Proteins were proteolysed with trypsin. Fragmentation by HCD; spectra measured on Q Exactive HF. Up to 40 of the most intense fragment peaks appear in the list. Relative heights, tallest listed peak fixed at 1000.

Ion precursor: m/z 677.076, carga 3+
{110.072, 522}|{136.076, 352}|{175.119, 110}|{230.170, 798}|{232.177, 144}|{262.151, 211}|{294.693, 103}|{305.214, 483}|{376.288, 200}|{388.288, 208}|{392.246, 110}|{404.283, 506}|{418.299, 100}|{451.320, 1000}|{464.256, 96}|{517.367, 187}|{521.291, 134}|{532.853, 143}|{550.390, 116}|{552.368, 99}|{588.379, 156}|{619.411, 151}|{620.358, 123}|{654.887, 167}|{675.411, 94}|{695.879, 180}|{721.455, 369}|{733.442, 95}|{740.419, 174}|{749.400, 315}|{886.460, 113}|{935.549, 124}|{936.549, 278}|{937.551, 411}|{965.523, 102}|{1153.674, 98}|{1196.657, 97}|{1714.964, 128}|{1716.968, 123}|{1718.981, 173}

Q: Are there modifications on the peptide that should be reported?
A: Yes, specifically a TMTpro tag on the N-terminus, a TMTpro tag on K3, deamidation on N6 and a TMTpro tag on K10.

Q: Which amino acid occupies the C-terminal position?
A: Lysine [K].

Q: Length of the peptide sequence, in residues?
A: 10 residues long.

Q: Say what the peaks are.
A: 451.320 [y1], 404.283 [b1], 305.214 [whole tag], 721.455 [y4], 376.288 [a1], 517.367 [b2], 740.419 [b8(2+)], 654.887 [b6(2+)], 532.853 [b4(2+)], 550.390 [y2], 965.523 [y6]

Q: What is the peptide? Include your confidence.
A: (+304.21)-VIK(+304.21)DEN(+0.98)GNVK(+304.21) (firm)

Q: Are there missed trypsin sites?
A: Count: 1. Location: after K3.